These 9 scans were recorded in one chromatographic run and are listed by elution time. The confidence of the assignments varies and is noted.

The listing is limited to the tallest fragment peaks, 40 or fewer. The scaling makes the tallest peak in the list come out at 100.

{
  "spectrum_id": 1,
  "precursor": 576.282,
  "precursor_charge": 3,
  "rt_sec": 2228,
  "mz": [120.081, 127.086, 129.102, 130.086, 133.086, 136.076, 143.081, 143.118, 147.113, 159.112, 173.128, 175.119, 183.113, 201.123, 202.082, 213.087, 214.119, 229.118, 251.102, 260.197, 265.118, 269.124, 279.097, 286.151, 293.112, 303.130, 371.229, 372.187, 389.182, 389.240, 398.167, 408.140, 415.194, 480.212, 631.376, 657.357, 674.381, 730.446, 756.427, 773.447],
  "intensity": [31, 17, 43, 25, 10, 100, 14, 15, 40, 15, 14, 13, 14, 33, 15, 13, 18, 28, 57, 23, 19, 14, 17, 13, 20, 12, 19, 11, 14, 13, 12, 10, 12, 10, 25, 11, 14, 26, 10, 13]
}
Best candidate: IDYETNSMVNK(carb)EIK
Conf.: low, 40%
Peak labels: imm(Y) = 136.076 | y1-18 = 129.102 | y1 = 147.113 | a2 = 201.123 | b2 = 229.118 | y1-17 = 130.086 | y2 = 260.197 | y3-18 = 371.229 | y5 = 674.381 | y6 = 773.447 | y3 = 389.240 | internal TNS = 303.130 | internal NK(carb)E = 415.194 | y5-17 = 657.357 | internal DYE = 408.140 | y6-17 = 756.427

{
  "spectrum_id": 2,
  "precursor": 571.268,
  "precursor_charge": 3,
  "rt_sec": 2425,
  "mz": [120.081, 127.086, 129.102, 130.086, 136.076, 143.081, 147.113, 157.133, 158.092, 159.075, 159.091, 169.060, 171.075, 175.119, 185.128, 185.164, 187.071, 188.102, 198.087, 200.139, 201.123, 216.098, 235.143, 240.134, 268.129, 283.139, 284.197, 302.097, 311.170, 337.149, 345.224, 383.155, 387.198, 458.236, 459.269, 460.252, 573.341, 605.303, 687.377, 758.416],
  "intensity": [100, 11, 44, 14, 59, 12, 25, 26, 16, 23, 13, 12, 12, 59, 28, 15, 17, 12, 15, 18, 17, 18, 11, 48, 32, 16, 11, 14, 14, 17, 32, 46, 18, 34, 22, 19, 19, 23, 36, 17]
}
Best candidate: NTIFESGTDAAFASH(ox)K
Conf.: low, 40%
Peak labels: imm(F) = 120.081 | y1-18 = 129.102 | y4 = 458.236 | y1 = 147.113 | y3 = 387.198 | b2 = 216.098 | y2-17 = 283.139 | b2-18 = 198.087 | b3-18 = 311.170 | y1-17 = 130.086 | a2 = 188.102

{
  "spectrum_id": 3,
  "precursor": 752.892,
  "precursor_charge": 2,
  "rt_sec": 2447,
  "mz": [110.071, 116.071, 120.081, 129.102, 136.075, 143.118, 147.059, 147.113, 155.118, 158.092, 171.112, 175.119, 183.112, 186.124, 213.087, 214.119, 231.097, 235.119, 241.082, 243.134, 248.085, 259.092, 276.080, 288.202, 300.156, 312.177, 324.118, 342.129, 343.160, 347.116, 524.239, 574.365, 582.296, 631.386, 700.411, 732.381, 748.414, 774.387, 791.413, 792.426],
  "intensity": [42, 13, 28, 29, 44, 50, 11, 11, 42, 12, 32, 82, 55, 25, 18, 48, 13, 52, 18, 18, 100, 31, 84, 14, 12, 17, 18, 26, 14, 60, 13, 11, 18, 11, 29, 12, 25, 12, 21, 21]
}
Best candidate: NGLEETIC(pam)SAKIR
Conf.: low, 40%
Peak labels: y1 = 175.119 | y6 = 748.414 | y2 = 288.202 | y1-17 = 158.092 | y5 = 574.365

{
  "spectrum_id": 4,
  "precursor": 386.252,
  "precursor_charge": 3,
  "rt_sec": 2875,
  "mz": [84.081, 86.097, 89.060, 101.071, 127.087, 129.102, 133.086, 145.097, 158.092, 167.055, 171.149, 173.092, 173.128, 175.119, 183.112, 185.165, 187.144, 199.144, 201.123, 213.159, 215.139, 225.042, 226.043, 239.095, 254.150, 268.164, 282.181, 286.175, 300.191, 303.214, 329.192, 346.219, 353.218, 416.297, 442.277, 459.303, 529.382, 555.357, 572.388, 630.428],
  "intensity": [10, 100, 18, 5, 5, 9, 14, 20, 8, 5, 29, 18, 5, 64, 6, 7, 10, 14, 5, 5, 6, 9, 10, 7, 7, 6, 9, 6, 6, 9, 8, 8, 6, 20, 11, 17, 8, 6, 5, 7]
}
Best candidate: VVTALTLLK(carb)R
Conf.: high, 90%
Peak labels: imm(L/I) = 86.097 | y1 = 175.119 | a2 = 171.149 | internal TA-28 = 145.097 | internal TA = 173.092 | y3 = 459.303 | b2 = 199.144 | y3-17 = 442.277 | internal LT-28 = 187.144 | b3-18 = 282.181 | y2 = 346.219 | y1-17 = 158.092 | y2-17 = 329.192 | b4-18 = 353.218 | internal VT-18 = 183.112 | internal TAL = 286.175 | internal TAL-18 = 268.164 | y4-17 = 555.357 | internal LT = 215.139 | b3 = 300.191 | y4 = 572.388 | internal VT = 201.123 | internal VT-28 = 173.128

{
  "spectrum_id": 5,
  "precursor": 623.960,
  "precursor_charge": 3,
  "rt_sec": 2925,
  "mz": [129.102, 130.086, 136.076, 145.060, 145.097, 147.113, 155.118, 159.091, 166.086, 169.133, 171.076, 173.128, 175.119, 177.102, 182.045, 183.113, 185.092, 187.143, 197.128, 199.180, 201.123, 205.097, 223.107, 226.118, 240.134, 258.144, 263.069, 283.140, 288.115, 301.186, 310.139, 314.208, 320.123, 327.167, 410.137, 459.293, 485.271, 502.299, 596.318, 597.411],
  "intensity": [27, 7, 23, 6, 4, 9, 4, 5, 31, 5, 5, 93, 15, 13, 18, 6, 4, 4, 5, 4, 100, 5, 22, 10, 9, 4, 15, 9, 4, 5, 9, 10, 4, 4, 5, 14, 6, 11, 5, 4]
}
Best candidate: DM(ox)FPQGFETADLPSK(carb)K
Conf.: very low, 35%
Peak labels: y1-18 = 129.102 | b2 = 263.069 | y4 = 502.299 | y1 = 147.113 | y1-17 = 130.086 | y4-17 = 485.271 | y2-17 = 301.186 | b3 = 410.137

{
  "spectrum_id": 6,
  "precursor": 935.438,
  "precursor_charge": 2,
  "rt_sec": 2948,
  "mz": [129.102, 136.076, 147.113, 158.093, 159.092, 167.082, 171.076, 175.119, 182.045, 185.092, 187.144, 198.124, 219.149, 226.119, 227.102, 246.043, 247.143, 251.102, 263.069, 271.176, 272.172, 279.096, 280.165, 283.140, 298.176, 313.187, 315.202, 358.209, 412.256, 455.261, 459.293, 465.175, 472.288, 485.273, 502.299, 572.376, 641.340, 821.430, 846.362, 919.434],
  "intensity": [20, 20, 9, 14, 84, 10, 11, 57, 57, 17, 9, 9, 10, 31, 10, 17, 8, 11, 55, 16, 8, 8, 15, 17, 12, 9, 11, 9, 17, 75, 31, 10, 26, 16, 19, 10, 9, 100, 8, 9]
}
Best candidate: no confident match

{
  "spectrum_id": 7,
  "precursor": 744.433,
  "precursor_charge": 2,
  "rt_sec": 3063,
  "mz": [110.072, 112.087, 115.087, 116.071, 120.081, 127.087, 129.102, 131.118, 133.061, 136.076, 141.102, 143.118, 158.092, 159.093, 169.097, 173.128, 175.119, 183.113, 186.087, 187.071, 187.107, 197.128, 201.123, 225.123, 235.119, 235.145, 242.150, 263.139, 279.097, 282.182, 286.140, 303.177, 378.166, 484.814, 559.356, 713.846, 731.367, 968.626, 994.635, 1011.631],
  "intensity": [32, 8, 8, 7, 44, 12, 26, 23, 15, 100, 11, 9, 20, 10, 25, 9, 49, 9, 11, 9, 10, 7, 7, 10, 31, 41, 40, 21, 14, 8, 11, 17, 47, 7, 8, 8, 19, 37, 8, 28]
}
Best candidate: no peptide assigned

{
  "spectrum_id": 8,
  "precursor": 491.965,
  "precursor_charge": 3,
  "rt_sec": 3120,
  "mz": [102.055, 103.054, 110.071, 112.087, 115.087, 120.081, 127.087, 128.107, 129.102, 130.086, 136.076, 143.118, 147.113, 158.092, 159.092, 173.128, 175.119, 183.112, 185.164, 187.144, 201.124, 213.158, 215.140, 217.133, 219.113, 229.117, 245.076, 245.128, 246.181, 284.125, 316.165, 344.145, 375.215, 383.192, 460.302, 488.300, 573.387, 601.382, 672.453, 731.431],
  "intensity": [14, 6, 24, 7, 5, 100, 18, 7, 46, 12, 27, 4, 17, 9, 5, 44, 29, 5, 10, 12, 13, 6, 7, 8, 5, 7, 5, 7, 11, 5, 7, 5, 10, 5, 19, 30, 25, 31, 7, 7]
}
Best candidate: not identified

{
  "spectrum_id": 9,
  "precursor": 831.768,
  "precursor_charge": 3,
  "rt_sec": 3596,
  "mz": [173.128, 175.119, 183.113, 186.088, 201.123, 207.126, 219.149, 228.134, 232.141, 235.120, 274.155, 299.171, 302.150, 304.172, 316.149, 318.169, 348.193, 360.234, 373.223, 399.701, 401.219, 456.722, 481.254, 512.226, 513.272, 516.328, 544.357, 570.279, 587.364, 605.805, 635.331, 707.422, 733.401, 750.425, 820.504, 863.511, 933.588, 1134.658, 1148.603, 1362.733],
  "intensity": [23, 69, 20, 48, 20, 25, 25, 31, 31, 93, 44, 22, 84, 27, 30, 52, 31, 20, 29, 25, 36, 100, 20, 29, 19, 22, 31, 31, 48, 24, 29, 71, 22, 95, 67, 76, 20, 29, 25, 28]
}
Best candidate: NAMFVPHYNLNANSVLYALKGR picked at isotope +1
Conf.: high, 90%
Peak labels: y6 = 707.422 | y1 = 175.119 | y7 = 820.504 | b2 = 186.088 | y2 = 232.141 | internal LYA = 348.193 | y5 = 544.357 | internal PHYN = 512.226 | internal LNA = 299.171 | internal FVPH = 481.254 | y3 = 360.234

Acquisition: Proteins were subjected to digestion with trypsin. Fragmentation = HCD.